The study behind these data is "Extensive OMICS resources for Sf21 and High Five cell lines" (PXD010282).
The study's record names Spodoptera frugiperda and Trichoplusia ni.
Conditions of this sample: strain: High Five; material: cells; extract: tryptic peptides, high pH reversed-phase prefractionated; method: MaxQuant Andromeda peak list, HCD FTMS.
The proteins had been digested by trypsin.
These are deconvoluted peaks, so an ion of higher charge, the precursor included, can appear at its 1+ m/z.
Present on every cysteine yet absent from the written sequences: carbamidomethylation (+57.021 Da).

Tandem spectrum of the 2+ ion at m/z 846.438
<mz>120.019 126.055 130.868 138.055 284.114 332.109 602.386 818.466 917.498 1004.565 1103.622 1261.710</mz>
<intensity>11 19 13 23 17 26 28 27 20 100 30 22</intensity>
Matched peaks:
602.386  y6
818.466  y8
1004.565  y10
1103.622  y11
1261.710  y13
332.109  b3
Best match: ESDVSAVSVTN(deam)GVSVIK
Match probability: 90%
Formula: C71H122N18O29; Cleavages seen: 6 of 16; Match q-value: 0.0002; Protein's organism: Trichoplusia ni; Precursor neutral mass: 1690.861 Da